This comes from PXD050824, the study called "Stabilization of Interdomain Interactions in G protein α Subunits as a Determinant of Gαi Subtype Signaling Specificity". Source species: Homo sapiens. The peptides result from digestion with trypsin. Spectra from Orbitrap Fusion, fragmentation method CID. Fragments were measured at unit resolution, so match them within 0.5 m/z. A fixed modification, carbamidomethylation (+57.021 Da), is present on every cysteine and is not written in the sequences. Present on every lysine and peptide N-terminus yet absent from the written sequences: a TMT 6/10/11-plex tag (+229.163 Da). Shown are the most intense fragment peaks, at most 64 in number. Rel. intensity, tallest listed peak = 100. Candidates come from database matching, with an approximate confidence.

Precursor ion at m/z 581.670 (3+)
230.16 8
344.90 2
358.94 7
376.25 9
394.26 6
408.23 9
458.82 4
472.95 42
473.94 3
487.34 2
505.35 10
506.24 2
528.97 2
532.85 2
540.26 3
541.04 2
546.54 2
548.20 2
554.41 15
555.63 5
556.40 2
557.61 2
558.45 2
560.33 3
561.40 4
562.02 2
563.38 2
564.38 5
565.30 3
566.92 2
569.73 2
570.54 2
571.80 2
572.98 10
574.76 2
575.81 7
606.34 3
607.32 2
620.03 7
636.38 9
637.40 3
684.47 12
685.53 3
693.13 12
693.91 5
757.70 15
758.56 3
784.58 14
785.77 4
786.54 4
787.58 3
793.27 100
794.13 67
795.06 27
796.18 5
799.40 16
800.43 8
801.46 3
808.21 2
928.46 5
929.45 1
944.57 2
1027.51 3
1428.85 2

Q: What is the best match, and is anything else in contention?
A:
- EKVEYMEK	confident

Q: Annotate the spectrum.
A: 376.25 is y1, 505.35 is y2, 636.38 is y3, 799.40 is y4, 928.46 is y5, 1027.51 is y6, 693.13 is y7(2+), 358.94 is b2(2+), 408.23 is b3(2+), 944.57 is b4, 472.95 is b4(2+), 554.41 is b5(2+), 620.03 is b6(2+), 684.47 is b7(2+), 575.81 is p-18(3+), 506.24 is y2 isotope, 637.40 is y3 isotope, 800.43 is y4 isotope, 929.45 is y5 isotope

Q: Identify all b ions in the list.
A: b2, b3, b4, b5, b6 and b7.

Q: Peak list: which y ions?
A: y1, y2, y3, y4, y5, y6 and y7.

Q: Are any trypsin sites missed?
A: 1, on the C-terminal side of K2.